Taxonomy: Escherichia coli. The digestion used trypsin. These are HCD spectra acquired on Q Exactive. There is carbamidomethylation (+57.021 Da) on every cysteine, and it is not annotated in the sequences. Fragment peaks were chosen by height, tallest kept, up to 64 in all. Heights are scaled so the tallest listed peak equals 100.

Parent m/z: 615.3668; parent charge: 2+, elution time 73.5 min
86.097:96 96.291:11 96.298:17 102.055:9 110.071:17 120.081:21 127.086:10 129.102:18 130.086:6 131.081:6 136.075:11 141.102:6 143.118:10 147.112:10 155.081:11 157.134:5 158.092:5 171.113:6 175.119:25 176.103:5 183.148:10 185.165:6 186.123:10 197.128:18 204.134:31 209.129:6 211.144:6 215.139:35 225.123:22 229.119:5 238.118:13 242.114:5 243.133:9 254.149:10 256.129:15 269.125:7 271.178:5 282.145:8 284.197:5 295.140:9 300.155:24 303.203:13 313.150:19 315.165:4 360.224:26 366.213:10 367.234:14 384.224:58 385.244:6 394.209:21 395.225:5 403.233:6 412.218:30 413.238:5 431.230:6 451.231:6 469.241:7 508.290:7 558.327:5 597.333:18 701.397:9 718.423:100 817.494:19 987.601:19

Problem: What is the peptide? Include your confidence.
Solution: ELGLVPLGYLR - 0.99

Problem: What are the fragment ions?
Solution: 86.097 [immonium L/I], 102.055 [a1], 136.075 [immonium Y], 143.118 [int. LG-CO], 158.092 [y1-NH3], 171.113 [int. LG], 175.119 [y1], 183.148 [int. PL-CO], 197.128 [int. VP], 211.144 [int. PL], 215.139 [a2], 225.123 [b2-H2O], 243.133 [b2], 271.178 [y2-NH3], 282.145 [b3-H2O], 284.197 [int. LGL], 300.155 [b3], 367.234 [int. GLVP], 385.244 [a4], 395.225 [b4-H2O], 413.238 [b4], 431.230 [int. PLGY], 508.290 [y4], 701.397 [y6-NH3], 718.423 [y6], 817.494 [y7], 987.601 [y9]

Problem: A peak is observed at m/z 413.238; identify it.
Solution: The peak at m/z 413.238 comes from b4, that is, the first 4 residues (ELGL), charge 1+.

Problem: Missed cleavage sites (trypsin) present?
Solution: Missed sites: 0.